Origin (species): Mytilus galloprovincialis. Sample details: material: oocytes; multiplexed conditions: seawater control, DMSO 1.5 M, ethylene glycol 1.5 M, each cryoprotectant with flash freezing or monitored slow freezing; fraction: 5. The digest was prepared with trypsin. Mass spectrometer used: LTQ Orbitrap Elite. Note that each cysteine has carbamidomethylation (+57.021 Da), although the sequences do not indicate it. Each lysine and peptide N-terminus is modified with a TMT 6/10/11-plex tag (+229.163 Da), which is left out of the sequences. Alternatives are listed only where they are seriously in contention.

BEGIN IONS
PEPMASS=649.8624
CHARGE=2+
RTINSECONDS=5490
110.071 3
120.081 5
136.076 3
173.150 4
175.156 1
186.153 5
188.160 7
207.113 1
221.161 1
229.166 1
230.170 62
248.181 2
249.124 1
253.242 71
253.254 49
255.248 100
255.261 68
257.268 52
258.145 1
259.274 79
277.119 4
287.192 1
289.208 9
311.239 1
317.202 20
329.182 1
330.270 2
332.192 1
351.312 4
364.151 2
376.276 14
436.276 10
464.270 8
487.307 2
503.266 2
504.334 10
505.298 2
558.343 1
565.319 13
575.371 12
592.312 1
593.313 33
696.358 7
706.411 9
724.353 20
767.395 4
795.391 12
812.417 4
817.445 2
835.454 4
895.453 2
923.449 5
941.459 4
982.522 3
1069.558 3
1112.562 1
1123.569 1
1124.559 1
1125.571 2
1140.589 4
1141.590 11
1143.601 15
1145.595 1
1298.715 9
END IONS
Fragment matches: y1 +K = 376.276, y2 +Q = 504.334, y3 +A = 575.371, y4 +M = 706.411, y5 +E = 835.454, y6 +F = 982.522, b1 +S = 317.202, b2 +F = 464.270, b3 +E = 593.313, b4 +M = 724.353, b5 +A = 795.391, b6 +Q = 923.449, y2-NH3 = 487.307, y3-NH3 = 558.343, y5-H2O = 817.445, a1 = 289.208, a2 = 436.276, a3 = 565.319, a4 = 696.358, a5 = 767.395, a6 = 895.453, precursor = 1298.715, imm(F) = 120.081, tag ion = 230.170
Likeliest peptide: SFEMAQK
Confidence in the match: 99%
Modified residues: only the fixed ones | Formula: C52[13C]8H97N11[15N]2O16S | Matched intensity: 35% | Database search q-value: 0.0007 | Protein: 3-hydroxyisobutyrate dehydrogenase (MGAL_10B085375, A0A8B6EHW7) | Residues: 185-191 | Observed mass: 1297.710 Da | Order taken from the database: none